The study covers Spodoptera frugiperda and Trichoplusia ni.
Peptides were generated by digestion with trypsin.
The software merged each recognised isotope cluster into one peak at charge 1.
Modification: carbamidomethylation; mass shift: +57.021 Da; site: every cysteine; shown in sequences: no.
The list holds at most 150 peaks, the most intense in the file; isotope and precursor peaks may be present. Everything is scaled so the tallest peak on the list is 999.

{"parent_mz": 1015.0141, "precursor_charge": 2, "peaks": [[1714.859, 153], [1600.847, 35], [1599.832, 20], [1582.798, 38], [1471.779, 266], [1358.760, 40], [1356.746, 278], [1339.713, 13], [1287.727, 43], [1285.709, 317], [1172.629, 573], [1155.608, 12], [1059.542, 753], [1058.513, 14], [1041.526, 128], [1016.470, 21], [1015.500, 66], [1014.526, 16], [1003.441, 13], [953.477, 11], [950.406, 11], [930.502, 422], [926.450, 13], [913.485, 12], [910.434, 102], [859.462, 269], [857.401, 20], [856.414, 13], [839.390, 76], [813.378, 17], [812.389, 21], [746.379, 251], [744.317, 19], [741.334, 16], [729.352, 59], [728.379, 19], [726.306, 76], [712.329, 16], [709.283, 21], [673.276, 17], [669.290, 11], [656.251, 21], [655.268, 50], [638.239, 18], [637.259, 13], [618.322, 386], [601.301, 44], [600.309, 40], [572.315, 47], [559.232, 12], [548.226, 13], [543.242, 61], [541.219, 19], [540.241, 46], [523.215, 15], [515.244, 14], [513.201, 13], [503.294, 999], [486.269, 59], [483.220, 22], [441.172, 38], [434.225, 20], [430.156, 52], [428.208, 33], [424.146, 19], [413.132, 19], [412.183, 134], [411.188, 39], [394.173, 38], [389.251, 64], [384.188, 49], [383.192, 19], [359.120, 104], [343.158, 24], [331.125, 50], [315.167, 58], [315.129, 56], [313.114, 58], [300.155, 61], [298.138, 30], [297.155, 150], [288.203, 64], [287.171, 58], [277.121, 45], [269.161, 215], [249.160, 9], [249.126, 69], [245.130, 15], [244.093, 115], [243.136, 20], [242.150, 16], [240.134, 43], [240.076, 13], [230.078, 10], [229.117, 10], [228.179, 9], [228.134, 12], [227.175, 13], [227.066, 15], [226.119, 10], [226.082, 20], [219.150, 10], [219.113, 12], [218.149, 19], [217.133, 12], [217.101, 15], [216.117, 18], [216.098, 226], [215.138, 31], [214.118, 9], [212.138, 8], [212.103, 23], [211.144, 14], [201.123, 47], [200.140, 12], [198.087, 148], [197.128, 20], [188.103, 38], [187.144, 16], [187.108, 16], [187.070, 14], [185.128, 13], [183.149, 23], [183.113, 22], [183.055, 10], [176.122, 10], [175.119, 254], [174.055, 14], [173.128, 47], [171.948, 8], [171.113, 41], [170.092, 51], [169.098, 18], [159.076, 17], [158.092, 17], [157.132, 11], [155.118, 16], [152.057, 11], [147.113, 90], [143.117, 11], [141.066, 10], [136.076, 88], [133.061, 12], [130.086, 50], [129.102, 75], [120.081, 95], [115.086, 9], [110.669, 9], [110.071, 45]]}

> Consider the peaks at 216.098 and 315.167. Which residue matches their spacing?
Between the peaks lies a gap of 99.069, matching valine (V), for which the residue mass is 99.068.

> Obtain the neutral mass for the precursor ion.
Computed: 2028.014 Da. Method: (m/z − 1.00728) × 2.

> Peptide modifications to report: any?
Yes, this peptide carries deamidation on N15.

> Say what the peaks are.
175.119: y1; 288.203: y2; 389.251: y3; 503.294: y4; 618.322: y5; 746.379: y6; 859.462: y7; 930.502: y8; 1059.542: y9; 1172.629: y10; 1285.709: y11; 1356.746: y12; 1471.779: y13; 1599.832: y14; 1714.859: y15; 216.098: b3; 315.167: b4; 673.276: b7; 744.317: b8; 857.401: b9; 158.092: y1-NH3; 486.269: y4-NH3; 600.309: y5-H2O; 729.352: y6-NH3; 1041.526: y9-H2O; 1155.608: y10-NH3; 1339.713: y12-NH3; 1582.798: y14-NH3; 198.087: b3-H2O; 297.155: b4-H2O; 412.183: b5-H2O; 540.241: b6-H2O; 655.268: b7-H2O; 656.251: b7-NH3; 726.306: b8-H2O; 839.390: b9-H2O; 188.103: a3; 287.171: a4; 141.066: GT-H2O internal; 157.132: AL-CO internal; 159.076: GT internal; 173.128: TV-CO internal; 183.113: TV-H2O internal; 185.128: AL internal; 187.070: DA internal; 187.144: TI-CO internal; 197.128: TI-H2O internal; 201.123: TV internal; 215.138: TI internal; 227.175: LI internal; 230.078: N(deam)N internal; 242.150: LQ internal; 243.136: IE internal; 244.093: DQ internal; 300.155: DAL internal; 313.114: N(deam)NT-H2O internal; 315.129: QDA internal; 331.125: N(deam)NT internal; 343.158: VDQ internal; 359.120: DQD internal; 430.156: DQDA internal; 176.122: y1 isotope; 217.101: b3 isotope; 1600.847: y14 isotope

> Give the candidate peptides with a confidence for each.
GGTVDQDALIEALQN(deam)NTIR
Reliability: high
Not ruled out: nothing close

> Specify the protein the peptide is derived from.
Glyoxylate reductase/hydroxypyruvate reductase (SFRICE_025574, A0A2H1WZW6, Spodoptera frugiperda), residues 265 to 283 (shared; other genes: 1).

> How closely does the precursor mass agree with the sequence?
Taking 1015.0135 as the calculated m/z, the error equals +0.6 ppm.

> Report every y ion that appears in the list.
y1, y2, y3, y4, y5, y6, y7, y8, y9, y10, y11, y12, y13, y14 and y15.